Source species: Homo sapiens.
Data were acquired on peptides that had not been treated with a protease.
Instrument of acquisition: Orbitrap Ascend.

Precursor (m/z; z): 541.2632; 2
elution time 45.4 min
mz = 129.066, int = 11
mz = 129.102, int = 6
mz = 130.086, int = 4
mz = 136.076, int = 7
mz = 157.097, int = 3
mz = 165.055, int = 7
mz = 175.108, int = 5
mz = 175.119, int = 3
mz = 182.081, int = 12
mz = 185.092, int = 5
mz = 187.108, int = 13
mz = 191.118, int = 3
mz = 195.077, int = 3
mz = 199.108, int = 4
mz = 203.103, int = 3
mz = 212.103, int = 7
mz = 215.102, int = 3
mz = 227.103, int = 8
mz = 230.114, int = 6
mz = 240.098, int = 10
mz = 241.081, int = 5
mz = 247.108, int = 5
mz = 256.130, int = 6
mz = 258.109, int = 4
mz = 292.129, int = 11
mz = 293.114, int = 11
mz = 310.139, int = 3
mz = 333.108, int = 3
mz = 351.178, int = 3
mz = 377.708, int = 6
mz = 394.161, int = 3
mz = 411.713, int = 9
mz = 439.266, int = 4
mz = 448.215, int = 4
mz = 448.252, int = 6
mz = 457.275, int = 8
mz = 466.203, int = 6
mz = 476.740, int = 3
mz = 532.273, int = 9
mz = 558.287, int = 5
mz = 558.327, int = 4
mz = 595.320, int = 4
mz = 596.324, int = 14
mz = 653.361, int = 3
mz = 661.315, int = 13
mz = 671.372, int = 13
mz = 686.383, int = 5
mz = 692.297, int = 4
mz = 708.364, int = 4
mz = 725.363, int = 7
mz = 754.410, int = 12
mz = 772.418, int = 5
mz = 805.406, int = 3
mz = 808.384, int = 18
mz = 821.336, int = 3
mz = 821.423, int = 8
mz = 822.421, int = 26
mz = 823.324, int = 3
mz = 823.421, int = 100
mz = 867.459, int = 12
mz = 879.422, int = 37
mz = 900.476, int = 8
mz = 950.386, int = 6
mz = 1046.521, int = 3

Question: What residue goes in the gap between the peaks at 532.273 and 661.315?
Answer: Observed difference: 129.042. Matching residue: glutamate (E). Residue mass: 129.043.

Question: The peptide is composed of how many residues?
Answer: 9 residues in total.

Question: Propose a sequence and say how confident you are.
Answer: TTAFEVEER
Estimated confidence: confident

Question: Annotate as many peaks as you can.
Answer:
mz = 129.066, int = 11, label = ?
mz = 129.102, int = 6, label = ?
mz = 130.086, int = 4, label = ?
mz = 136.076, int = 7, label = ?
mz = 157.097, int = 3, label = ?
mz = 165.055, int = 7, label = ?
mz = 175.108, int = 5, label = a2
mz = 175.119, int = 3, label = y1
mz = 182.081, int = 12, label = ?
mz = 185.092, int = 5, label = b2-H2O
mz = 187.108, int = 13, label = ?
mz = 191.118, int = 3, label = ?
mz = 195.077, int = 3, label = ?
mz = 199.108, int = 4, label = ?
mz = 203.103, int = 3, label = b2
mz = 212.103, int = 7, label = ?
mz = 215.102, int = 3, label = ?
mz = 227.103, int = 8, label = ?
mz = 230.114, int = 6, label = ?
mz = 240.098, int = 10, label = ?
mz = 241.081, int = 5, label = ?
mz = 247.108, int = 5, label = ?
mz = 256.130, int = 6, label = b3-H2O
mz = 258.109, int = 4, label = ?
mz = 292.129, int = 11, label = ?
mz = 293.114, int = 11, label = ?
mz = 310.139, int = 3, label = ?
mz = 333.108, int = 3, label = ?
mz = 351.178, int = 3, label = ?
mz = 377.708, int = 6, label = ?
mz = 394.161, int = 3, label = ?
mz = 411.713, int = 9, label = ?
mz = 439.266, int = 4, label = ?
mz = 448.215, int = 4, label = ?
mz = 448.252, int = 6, label = ?
mz = 457.275, int = 8, label = ?
mz = 466.203, int = 6, label = ?
mz = 476.740, int = 3, label = ?
mz = 532.273, int = 9, label = y4
mz = 558.287, int = 5, label = ?
mz = 558.327, int = 4, label = ?
mz = 595.320, int = 4, label = ?
mz = 596.324, int = 14, label = ?
mz = 653.361, int = 3, label = ?
mz = 661.315, int = 13, label = y5
mz = 671.372, int = 13, label = ?
mz = 686.383, int = 5, label = ?
mz = 692.297, int = 4, label = ?
mz = 708.364, int = 4, label = ?
mz = 725.363, int = 7, label = ?
mz = 754.410, int = 12, label = ?
mz = 772.418, int = 5, label = ?
mz = 805.406, int = 3, label = ?
mz = 808.384, int = 18, label = y6
mz = 821.336, int = 3, label = ?
mz = 821.423, int = 8, label = ?
mz = 822.421, int = 26, label = ?
mz = 823.324, int = 3, label = ?
mz = 823.421, int = 100, label = ?
mz = 867.459, int = 12, label = ?
mz = 879.422, int = 37, label = y7
mz = 900.476, int = 8, label = ?
mz = 950.386, int = 6, label = ?
mz = 1046.521, int = 3, label = ?
Probable co-eluting peptide: NHVDPEEEI [z=2] - b3 351.178, b4 466.203, b6 692.297, b8 950.386